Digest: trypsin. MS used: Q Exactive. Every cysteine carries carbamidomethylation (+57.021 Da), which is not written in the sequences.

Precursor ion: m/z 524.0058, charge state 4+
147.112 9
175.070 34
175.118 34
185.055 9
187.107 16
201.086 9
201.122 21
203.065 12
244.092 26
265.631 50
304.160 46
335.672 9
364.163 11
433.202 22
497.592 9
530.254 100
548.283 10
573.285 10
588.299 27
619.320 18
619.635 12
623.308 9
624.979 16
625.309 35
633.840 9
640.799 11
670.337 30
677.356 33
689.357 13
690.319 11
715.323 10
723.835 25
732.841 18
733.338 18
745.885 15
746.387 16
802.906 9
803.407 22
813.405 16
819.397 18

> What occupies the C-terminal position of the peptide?
It is arginine (R).

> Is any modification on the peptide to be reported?
None to report.

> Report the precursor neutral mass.
2091.994 Da; that is (m/z − 1.00728) times 4.

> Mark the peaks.
y1: 175.118
y2: 304.160
y3: 433.202
y4: 530.254
y4(2+): 265.631
y7: 813.405
y11(2+): 633.840
y12(2+): 677.356
y13(2+): 745.885
y13(3+): 497.592
y14(2+): 802.906
y16(3+): 588.299
b2: 203.065
b12(2+): 640.799
b14(2+): 732.841
b2-H2O: 185.055
b14-H2O(2+): 723.835
a2: 175.070
SV internal: 187.107
b14(2+) iso1: 733.338
y13(2+) iso1: 746.387

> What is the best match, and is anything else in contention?
DSQSANHSSRPLPSVPEER
Match confidence: very high, 99%
Other candidates: none